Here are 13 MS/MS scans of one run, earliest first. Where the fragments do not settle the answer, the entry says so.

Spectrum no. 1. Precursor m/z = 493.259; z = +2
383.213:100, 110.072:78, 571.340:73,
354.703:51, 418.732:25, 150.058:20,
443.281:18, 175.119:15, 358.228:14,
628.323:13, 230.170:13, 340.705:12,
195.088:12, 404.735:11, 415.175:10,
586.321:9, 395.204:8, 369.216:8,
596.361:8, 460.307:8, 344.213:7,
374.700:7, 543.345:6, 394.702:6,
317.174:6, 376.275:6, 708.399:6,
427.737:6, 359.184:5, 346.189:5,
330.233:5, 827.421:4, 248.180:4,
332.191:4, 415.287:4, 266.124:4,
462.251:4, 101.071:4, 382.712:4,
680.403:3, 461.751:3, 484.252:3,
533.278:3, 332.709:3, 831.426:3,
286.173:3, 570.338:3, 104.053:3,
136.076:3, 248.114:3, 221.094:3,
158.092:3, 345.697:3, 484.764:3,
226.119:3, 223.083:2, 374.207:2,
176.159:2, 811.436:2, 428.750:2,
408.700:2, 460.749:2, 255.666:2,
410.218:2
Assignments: 101.071: Q immonium, 104.053: M immonium, 110.072: H immonium, 150.058: y1, 195.088: int HG, 221.094: y2, 230.170: intact tag, 266.124: int QH, 344.213: b1, 345.697: b4-H2O 2+, 346.189: b4-NH3 2+, 354.703: b4 2+, 374.207: b5-H2O 2+, 374.700: b5-NH3 2+, 383.213: b5 2+, 410.218: b6-NH3 2+, 415.175: y4, 415.287: a2, 418.732: b6 2+, 443.281: b2, 484.252: prec-H2O 2+, 543.345: a3, 571.340: b3, 680.403: a4, 708.399: b4
Possible peptides:
- (+229.16)-NVQHGAM (95%)

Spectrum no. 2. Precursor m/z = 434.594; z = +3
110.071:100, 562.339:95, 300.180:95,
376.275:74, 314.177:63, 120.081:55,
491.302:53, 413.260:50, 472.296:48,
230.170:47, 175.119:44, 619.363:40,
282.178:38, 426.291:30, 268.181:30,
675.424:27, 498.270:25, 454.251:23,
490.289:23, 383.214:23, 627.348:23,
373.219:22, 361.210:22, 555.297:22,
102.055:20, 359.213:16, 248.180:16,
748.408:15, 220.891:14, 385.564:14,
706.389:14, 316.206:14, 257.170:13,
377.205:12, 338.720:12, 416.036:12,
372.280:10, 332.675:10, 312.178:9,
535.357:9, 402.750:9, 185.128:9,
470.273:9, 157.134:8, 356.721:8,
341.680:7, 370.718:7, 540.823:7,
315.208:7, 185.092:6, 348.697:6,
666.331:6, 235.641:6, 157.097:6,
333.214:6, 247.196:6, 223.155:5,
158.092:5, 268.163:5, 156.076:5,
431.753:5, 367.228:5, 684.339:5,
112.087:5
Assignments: 110.071: H immonium, 230.170: intact tag, 314.177: b3 2+, 370.718: b4 2+, 376.275: y1, 377.205: b1, 413.260: prec-CH4SO 3+, 426.291: b2-CH4SO, 490.289: b2, 491.302: y2, 562.339: y3, 627.348: b3, 675.424: y4
Possible peptides:
- (+229.16)-M(+15.99)LHLADK(+229.16) (99%)

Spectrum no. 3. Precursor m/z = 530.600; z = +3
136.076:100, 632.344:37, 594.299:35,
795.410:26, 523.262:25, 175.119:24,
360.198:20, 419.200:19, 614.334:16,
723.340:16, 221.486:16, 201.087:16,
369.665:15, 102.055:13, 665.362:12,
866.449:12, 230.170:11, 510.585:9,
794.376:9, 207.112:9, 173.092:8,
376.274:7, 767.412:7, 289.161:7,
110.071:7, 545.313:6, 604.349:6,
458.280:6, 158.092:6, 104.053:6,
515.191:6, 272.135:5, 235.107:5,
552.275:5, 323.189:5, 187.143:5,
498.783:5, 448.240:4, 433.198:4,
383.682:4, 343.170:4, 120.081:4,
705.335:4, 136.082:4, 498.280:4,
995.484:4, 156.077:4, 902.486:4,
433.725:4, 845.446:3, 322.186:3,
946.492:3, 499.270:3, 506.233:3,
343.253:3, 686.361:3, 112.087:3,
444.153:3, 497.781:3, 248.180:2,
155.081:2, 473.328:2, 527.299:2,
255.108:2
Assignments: 102.055: E immonium, 112.087: R-NH3 immonium, 136.076: Y immonium, 158.092: y1-NH3, 173.092: int AE-CO, 175.119: y1, 201.087: int AE, 207.112: int YA-CO, 230.170: intact tag, 235.107: int YA, 272.135: y2-NH3, 289.161: y2, 343.170: y3-NH3, 343.253: b1, 360.198: y3, 458.280: b2, 506.233: y4-NH3, 523.262: y4, 527.299: b3-H2O, 545.313: b3, 594.299: y5, 604.349: a4, 614.334: b4-H2O, 632.344: b4, 705.335: y6-H2O, 723.340: y6, 767.412: a5, 794.376: y7, 795.410: b5, 866.449: b6, 995.484: b7
Possible peptides:
- (+229.16)-LDSSYAEAYANR as its M+1 isotope (99%)

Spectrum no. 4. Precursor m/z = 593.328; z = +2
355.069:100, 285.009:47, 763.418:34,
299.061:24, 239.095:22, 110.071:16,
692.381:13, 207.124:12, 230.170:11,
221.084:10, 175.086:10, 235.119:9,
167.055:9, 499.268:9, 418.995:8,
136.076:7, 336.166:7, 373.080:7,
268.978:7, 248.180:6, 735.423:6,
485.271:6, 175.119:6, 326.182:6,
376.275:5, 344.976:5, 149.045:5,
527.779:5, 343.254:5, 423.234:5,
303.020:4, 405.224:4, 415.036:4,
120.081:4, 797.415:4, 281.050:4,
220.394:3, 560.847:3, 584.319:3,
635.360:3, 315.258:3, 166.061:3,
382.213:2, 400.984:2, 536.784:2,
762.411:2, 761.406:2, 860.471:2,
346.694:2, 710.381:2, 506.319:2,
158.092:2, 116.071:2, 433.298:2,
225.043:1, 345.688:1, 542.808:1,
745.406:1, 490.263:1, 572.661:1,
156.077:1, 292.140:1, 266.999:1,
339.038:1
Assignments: 110.071: H immonium, 136.076: Y immonium, 230.170: intact tag, 292.140: int PHG, 315.258: a1, 326.182: y3, 343.254: b1, 405.224: y4-H2O, 423.234: y4, 490.263: b7-H2O 2+, 499.268: b7 2+, 506.319: b2, 527.779: b8 2+, 584.319: prec-H2O 2+, 635.360: b3, 692.381: b4, 735.423: a5, 745.406: b5-H2O, 763.418: b5, 860.471: b6
Possible peptides:
- (+229.16)-IYEGAPHGL (99%)

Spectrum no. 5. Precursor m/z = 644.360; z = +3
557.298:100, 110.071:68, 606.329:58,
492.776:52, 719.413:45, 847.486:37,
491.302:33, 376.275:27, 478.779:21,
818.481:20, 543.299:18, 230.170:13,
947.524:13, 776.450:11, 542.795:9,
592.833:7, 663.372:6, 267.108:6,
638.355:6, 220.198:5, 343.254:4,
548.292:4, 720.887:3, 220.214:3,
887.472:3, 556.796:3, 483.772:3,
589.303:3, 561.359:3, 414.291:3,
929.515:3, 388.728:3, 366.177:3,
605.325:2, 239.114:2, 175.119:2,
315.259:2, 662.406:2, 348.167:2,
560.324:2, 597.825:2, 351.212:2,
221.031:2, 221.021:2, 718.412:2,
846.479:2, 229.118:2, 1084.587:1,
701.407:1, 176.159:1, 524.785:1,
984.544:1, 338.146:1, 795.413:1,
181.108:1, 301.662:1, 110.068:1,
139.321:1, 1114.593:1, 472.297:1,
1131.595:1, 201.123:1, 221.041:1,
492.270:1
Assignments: 110.071: H immonium, 201.123: int EV-CO, 229.118: int EV, 230.170: intact tag, 239.114: int HE-CO, 267.108: int HE, 315.259: a1, 338.146: int AHE, 343.254: b1, 348.167: int HEV-H2O, 366.177: int HEV, 376.275: y1, 414.291: b2, 483.772: b8-H2O 2+, 491.302: y2, 492.776: b8 2+, 542.795: y7 2+, 548.292: b9-H2O 2+, 557.298: b9 2+, 561.359: b3, 589.303: y3-NH3, 597.825: b10-H2O 2+, 606.329: y3, 638.355: prec-H2O 3+, 662.406: b4, 663.372: b11 2+, 701.407: y4-H2O, 719.413: y4, 720.887: b12 2+, 776.450: b6, 818.481: y5, 847.486: b7, 929.515: y6-H2O, 947.524: y6, 984.544: b8, 1084.587: y7
Possible peptides:
- (+229.16)-IAFTGGAHEVLN(+0.98)DK(+229.16) (99%)

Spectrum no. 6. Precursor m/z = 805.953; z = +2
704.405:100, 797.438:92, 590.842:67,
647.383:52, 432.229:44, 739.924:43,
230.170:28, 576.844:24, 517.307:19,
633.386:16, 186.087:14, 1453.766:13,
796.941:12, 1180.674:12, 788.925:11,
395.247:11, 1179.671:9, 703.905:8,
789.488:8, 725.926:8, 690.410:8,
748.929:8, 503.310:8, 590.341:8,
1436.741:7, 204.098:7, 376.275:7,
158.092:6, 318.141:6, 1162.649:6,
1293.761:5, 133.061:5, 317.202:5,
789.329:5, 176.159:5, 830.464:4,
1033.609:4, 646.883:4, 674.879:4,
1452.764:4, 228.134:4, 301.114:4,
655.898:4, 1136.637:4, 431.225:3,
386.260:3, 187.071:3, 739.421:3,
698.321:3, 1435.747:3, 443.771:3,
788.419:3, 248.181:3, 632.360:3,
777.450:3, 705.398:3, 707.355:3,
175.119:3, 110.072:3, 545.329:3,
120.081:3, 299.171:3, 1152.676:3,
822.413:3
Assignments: 120.081: F immonium, 133.061: y1, 186.087: y2-H2O, 187.071: y2-NH3, 204.098: y2, 228.134: int IN, 230.170: intact tag, 299.171: int INA, 301.114: y3-NH3, 317.202: b1, 318.141: y3, 431.225: y4, 432.229: b2, 517.307: b5 2+, 590.341: y8 2+, 590.842: b6 2+, 647.383: b7 2+, 704.405: b8 2+, 739.924: b9 2+, 789.488: b3, 796.941: prec-H2O 2+, 797.438: prec-NH3 2+, 822.413: y7, 1033.609: b5, 1152.676: a6, 1179.671: y8, 1180.674: b6, 1293.761: b7
Possible peptides:
- (+229.16)-SDK(+229.16)PFFINAN (99%)

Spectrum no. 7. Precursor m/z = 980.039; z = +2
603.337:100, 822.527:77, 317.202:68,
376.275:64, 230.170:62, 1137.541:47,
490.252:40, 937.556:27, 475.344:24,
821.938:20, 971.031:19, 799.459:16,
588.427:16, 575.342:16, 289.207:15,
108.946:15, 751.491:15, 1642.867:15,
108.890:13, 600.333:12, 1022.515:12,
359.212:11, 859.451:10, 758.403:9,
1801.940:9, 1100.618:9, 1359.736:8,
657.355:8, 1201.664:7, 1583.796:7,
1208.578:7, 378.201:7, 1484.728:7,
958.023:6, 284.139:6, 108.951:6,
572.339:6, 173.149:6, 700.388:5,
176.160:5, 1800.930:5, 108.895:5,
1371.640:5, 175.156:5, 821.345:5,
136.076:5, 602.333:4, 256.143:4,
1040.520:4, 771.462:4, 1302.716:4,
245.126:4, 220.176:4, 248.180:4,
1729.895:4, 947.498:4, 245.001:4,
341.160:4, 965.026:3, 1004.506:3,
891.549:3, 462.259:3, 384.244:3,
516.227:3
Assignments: 136.076: Y immonium, 230.170: intact tag, 256.143: int PW-CO, 284.139: int PW, 289.207: a1, 317.202: b1, 341.160: int PWG, 376.275: y1, 475.344: y2, 572.339: a3, 588.427: y3, 600.333: b3, 657.355: b4, 751.491: y4, 758.403: b5, 821.938: y12 2+, 822.527: y5, 859.451: b6, 937.556: y6, 971.031: prec-H2O 2+, 1004.506: b7-H2O, 1022.515: b7, 1100.618: y7, 1137.541: b8, 1201.664: y8, 1208.578: b9, 1302.716: y9, 1359.736: y10, 1371.640: b10, 1484.728: b11, 1583.796: b12, 1642.867: y12
Possible peptides:
- (+229.16)-SPWGTTYN(+0.98)AYLVK(+229.16) (99%)

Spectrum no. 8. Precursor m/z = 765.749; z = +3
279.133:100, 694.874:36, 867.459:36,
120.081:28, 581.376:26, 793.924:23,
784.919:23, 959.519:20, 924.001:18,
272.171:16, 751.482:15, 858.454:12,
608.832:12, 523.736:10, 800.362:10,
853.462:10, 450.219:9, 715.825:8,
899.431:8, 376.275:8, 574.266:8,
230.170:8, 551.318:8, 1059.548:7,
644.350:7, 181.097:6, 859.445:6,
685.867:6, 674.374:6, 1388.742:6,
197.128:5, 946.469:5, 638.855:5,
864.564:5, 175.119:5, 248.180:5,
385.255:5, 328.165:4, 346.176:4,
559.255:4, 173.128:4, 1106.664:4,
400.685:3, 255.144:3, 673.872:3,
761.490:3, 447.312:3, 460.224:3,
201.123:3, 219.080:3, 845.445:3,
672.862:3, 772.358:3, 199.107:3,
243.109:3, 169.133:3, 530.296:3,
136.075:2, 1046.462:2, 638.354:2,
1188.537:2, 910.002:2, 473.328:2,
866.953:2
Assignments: 175.119: y1, 230.170: intact tag, 255.144: y2-NH3, 272.171: y2, 385.255: y3, 460.224: b2, 574.266: b3, 581.376: y5, 751.482: y7, 800.362: b5, 864.564: y8, 899.431: b6, 1046.462: b7, 1106.664: y10, 1188.537: b9
Possible peptides:
- (+229.16)-DDNPEVM(+15.99)AANQLGIPVIPR as its M+1 isotope (90%)

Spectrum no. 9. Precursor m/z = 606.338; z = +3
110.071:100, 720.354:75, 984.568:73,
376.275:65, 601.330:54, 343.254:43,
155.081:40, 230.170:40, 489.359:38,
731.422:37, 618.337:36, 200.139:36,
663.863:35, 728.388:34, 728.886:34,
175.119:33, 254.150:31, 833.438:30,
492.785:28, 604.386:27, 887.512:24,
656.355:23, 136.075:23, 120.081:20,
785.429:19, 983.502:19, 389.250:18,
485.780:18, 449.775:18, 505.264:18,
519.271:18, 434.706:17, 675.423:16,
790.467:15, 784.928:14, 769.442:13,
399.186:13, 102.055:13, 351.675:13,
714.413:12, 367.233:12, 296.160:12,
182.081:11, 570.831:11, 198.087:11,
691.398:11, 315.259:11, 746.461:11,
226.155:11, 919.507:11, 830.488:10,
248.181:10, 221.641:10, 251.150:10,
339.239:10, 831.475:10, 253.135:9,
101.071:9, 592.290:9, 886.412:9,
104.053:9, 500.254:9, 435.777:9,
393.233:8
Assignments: 101.071: Q immonium, 104.053: M immonium, 175.119: y1, 230.170: intact tag, 254.150: int PGV, 367.233: int LPGV, 492.785: y9 2+, 505.264: b3, 519.271: y4, 592.290: b4, 618.337: y5, 656.355: b5-CH4SO, 720.354: b5, 731.422: y6, 769.442: b6-CH4SO, 830.488: y7, 833.438: b6, 887.512: y8, 984.568: y9
Possible peptides:
- (+229.16)-M(+15.99)AGSQLPGVIVNMVR (99%)

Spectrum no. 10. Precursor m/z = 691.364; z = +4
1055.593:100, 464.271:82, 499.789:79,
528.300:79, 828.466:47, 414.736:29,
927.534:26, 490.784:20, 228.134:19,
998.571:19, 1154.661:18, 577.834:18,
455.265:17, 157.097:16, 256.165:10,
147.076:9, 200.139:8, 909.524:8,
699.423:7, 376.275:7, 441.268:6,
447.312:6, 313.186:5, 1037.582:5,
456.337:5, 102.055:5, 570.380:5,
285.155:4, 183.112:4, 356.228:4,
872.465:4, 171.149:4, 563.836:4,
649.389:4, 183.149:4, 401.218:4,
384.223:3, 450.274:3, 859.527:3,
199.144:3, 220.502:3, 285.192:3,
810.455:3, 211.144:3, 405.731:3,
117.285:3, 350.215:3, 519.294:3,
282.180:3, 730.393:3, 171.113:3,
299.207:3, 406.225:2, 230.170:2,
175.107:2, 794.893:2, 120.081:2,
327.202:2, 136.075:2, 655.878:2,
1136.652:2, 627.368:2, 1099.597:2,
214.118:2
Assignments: 136.075: Y immonium, 230.170: intact tag, 376.275: y1, 447.312: y2, 649.389: y4, 730.393: b6, 859.527: y6, 872.465: b8, 1099.597: b10
Possible peptides:
- (+229.16)-GSGIADAALNPNN(+0.98)YPSMPLAMAK(+229.16) (25%)
- (+229.16)-GSGIADAALNPN(+0.98)NYPSMPLAMAK(+229.16) (25%)

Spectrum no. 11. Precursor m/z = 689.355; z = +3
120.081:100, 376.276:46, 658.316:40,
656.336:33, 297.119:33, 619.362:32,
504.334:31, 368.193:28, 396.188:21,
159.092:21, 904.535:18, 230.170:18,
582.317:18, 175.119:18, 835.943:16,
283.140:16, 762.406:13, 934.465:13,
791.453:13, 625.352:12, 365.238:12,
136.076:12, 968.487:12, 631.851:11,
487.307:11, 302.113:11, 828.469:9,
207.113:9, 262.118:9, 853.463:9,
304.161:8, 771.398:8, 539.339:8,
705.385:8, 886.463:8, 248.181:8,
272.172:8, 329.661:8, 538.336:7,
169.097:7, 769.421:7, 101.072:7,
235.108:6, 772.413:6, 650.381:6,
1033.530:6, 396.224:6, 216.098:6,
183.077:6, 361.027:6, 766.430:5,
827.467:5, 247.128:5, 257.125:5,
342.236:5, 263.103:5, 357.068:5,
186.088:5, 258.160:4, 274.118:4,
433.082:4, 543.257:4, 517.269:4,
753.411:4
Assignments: 101.072: Q immonium, 120.081: F immonium, 136.076: Y immonium, 175.119: y1, 230.170: intact tag, 304.161: y2, 329.661: y5 2+, 517.269: y8 2+, 543.257: y4-H2O, 625.352: b4, 658.316: y5, 771.398: y6, 772.413: b5, 886.463: b6, 934.465: y7, 1033.530: b7
Possible peptides:
- (+229.16)-E(-18.01)ANVFNFVYLPQEER (85%)

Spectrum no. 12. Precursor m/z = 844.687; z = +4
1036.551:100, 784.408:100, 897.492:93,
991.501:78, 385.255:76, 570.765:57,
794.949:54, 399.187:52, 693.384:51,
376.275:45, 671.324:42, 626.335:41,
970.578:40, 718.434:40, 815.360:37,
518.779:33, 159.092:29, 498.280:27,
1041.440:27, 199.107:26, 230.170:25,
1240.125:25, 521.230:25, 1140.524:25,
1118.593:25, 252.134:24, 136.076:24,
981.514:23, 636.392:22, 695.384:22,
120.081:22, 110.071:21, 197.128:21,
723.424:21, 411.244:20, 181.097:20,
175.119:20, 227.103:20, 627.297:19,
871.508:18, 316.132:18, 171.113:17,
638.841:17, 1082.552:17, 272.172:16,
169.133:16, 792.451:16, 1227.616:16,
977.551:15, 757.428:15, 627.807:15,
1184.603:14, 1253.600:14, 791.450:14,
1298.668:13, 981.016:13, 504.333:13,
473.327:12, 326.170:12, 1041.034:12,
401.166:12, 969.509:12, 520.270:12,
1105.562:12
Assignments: no ion series assigned
Possible peptides: unknown

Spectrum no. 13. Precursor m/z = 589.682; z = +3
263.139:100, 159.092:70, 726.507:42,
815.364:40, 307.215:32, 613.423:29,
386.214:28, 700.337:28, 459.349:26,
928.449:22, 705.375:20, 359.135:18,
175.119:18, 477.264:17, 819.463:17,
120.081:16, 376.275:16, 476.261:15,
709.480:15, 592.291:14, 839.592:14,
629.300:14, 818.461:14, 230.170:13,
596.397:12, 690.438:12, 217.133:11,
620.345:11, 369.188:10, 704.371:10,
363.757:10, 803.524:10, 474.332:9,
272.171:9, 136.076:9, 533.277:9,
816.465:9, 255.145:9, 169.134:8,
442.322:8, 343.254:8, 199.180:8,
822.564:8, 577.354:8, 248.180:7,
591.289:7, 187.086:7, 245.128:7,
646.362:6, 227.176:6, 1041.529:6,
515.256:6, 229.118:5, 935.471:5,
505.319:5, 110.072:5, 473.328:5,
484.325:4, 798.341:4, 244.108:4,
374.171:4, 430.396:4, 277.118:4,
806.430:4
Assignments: 136.076: Y immonium, 230.170: intact tag, 343.254: b1, 376.275: y1, 505.319: y2, 577.354: b3, 620.345: y3, 690.438: b4, 803.524: b5, 816.465: y5
Possible peptides:
- (+229.16)-LAYLLM(+15.99)PVDEK(+229.16) as its M+1 isotope (80%)

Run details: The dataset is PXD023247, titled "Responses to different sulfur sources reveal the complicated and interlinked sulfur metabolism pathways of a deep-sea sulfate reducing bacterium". The sample analysed here came from Oceanidesulfovibrio marinus. The sample: run type: fraction series; strain: CS1; material: cells. Protease: trypsin. Spectra were acquired by HCD fragmentation; the instrument was Q Exactive Plus.